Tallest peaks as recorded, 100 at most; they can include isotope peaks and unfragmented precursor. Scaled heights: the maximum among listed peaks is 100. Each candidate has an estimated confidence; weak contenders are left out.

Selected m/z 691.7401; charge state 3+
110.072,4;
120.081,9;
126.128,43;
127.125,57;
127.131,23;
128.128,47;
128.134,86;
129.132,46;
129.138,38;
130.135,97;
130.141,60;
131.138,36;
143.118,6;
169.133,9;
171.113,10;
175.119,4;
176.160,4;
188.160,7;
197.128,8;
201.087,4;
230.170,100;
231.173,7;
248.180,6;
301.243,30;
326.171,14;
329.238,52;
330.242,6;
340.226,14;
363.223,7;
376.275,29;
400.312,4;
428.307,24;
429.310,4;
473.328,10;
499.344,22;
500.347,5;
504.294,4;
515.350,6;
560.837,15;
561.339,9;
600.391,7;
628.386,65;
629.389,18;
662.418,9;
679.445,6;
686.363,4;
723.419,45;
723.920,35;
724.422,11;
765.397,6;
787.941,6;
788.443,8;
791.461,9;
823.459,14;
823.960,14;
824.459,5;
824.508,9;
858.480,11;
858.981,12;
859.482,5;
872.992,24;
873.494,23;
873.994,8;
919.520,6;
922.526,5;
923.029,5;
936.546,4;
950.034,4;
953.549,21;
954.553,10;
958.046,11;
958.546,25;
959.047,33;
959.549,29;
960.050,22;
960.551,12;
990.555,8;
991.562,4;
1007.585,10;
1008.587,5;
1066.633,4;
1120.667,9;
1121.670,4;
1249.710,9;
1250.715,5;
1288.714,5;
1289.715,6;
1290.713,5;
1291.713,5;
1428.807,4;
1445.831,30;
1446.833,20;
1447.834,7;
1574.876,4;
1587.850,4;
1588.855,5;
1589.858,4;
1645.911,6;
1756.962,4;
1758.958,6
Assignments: 376.28 y1, 679.45 y3, 340.23 y3²⁺, 936.55 y5, 1007.59 y6, 504.29 y6²⁺, 1120.67 y7, 560.84 y7²⁺, 1249.71 y8, 1445.83 y10, 723.42 y10²⁺, 1574.88 y11, 787.94 y11²⁺, 1645.91 y12, 823.46 y12²⁺, 872.99 y13²⁺, 329.24 b1, 428.31 b2, 499.34 b3, 628.39 b4, 824.51 b6, 953.55 b7, 1066.63 b8, 515.35 y2-NH3, 662.42 y3-NH3, 791.46 y4-NH3, 919.52 y5-NH3, 990.56 y6-NH3, 1428.81 y10-NH3, 301.24 a1, 400.31 a2, 600.39 a4, 143.12 internal VA-CO, 169.13 internal PV-CO, 171.11 internal VA, 197.13 internal PV, 201.09 internal AE, 326.17 internal EPV, 120.08 imm F, 230.17 whole tag, 126.13 tag reporter, 127.13 tag reporter, 127.13 tag reporter, 128.13 tag reporter, 128.13 tag reporter, 129.13 tag reporter, 129.14 tag reporter, 130.14 tag reporter, 130.14 tag reporter, 131.14 tag reporter, 231.17 whole tag M+1, 330.24 b1 M+1, 429.31 b2 M+1, 500.35 b3 M+1, 561.34 y7²⁺ M+1, 629.39 b4 M+1, 723.92 y10²⁺ M+1, 724.42 y10²⁺ M+2, 788.44 y11²⁺ M+1, 823.96 y12²⁺ M+1, 824.46 y12²⁺ M+2, 873.49 y13²⁺ M+1, 873.99 y13²⁺ M+2, 954.55 b7 M+1, 991.56 y6-NH3 M+1, 1008.59 y6 M+1, 1121.67 y7 M+1, 1250.72 y8 M+1, 1446.83 y10 M+1, 1447.83 y10 M+2
Assignment: [TMT6plex]-VVAEPVELAQEFRK[TMT6plex], near certain
Modifications: a TMT 6/10/11-plex tag on the N-terminus and a TMT 6/10/11-plex tag on K14; Chemical formula: C89[13C]8H159N21[15N]2O26; Calculated mass: 2072.2036 Da; Precursor mass error: -2.5 ppm; Matched intensity: 84%; Bond coverage: 10 of 13; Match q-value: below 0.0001; Observed mass: 2072.198 Da; Stretches of unproven order: P5-V6, Q10-E11, F12-R13

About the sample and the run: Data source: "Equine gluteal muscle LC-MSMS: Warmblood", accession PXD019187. Sample: Equus caballus. Recorded for this sample: strain: Warmblood; material: gluteus medius muscle; mixed groups: myofibrillar myopathy and control horses in one TMT10 set; extract: RIPA buffer protein extract, tryptic peptides. Proteins were subjected to digestion with trypsin. Measured on Q Exactive HF.